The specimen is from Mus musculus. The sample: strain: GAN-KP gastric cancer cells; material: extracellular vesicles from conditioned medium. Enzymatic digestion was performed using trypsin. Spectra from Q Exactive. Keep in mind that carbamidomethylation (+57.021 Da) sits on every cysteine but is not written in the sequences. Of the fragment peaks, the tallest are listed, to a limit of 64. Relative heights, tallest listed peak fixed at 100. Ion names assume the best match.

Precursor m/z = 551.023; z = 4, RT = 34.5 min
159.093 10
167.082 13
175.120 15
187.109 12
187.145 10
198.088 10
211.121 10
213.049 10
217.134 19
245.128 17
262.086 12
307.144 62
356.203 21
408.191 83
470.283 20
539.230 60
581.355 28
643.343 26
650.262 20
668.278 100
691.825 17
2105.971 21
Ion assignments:
307.144  y2
408.191  y3
539.230  y4
668.278  y5
356.203  b3
581.355  b5
643.343  b12++
650.262  y5-H2O
211.121  b2-NH3
217.134  internal-PF-CO
245.128  internal-PF
262.086  internal-TC
Candidates, best first:
- ARQPKPFFAAGNTFEMTCK | 0.90
Modified residues: only the fixed ones
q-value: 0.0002
Source protein: Prostaglandin F2 receptor negative regulator (Ptgfrn, Q9WV91)
Organism: Mus musculus